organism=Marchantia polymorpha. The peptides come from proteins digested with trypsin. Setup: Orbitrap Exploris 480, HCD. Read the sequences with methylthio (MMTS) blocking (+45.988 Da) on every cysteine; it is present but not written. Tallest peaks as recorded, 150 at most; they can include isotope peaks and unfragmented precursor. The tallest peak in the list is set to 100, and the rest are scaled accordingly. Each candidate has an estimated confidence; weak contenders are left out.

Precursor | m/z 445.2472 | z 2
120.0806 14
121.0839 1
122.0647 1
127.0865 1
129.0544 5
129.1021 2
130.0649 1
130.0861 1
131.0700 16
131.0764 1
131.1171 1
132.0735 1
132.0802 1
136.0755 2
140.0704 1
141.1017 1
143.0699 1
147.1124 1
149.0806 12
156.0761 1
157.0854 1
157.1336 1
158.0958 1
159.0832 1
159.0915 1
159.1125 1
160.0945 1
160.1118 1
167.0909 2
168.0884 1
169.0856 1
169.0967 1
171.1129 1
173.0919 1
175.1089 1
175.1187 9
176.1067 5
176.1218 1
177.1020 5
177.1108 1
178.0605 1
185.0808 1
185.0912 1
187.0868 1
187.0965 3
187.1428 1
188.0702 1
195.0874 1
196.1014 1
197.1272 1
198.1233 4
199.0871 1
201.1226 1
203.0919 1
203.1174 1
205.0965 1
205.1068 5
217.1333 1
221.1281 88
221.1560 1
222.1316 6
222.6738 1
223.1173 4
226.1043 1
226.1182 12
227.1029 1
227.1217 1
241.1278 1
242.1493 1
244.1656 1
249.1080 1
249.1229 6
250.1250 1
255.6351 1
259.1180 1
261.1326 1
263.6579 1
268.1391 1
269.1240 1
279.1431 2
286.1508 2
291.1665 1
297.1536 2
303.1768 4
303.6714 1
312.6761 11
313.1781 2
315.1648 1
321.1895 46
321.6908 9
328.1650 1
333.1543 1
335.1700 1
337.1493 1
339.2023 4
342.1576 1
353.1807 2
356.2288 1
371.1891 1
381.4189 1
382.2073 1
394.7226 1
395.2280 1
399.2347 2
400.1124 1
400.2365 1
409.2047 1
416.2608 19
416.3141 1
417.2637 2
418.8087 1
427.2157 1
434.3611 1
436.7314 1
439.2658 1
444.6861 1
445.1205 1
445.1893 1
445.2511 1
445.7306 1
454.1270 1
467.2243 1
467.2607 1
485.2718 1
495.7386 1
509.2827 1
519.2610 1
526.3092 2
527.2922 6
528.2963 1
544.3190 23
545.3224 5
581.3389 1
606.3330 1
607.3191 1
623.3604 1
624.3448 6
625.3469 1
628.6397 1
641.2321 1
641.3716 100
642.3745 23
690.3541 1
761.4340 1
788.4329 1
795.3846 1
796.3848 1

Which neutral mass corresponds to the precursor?
Take the m/z, subtract 1.00728, multiply what remains by 2, and you get 888.480 Da.

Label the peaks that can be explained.
y1 +R 175.1187, y2 +Q 303.1768, y3 +L 416.2608, y4 +Q 544.3190, y5 +P 641.3716, y5++ 321.1895, y6 +F 788.4329, y6++ 394.7226, b2 +TF 249.1229, y2-NH3 286.1508, y3-NH3 399.2347, y4-H2O 526.3092, y4-NH3 527.2922, y5-NH3 624.3448, y5-NH3++ 312.6761, b3-H2O 328.1650, a2 221.1281, prec-NH3++ 436.7314, int(PQ-CO) 198.1233, int(PQ) 226.1182, int(QL) 242.1493, int(PQL) 339.2023, int(PQLQ) 467.2607, imm(F) 120.0806, imm(F) iso1 121.0839, y1 iso1 176.1218, a2 iso1 222.1316, int(PQ) iso1 227.1217, b2 iso1 250.1250, y5-NH3++ iso1 313.1781, y5++ iso1 321.6908, y6++ iso1 395.2280, y3-NH3 iso1 400.2365, y3 iso1 417.2637, y4-NH3 iso1 528.2963, y4 iso1 545.3224, y5-NH3 iso1 625.3469, y5 iso1 642.3745

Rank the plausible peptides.
TFPQLQR [very high]

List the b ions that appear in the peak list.
b2.

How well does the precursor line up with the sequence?
theoretical_mz=445.2482; error=-2.1 ppm.

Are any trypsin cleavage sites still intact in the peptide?
Zero missed sites.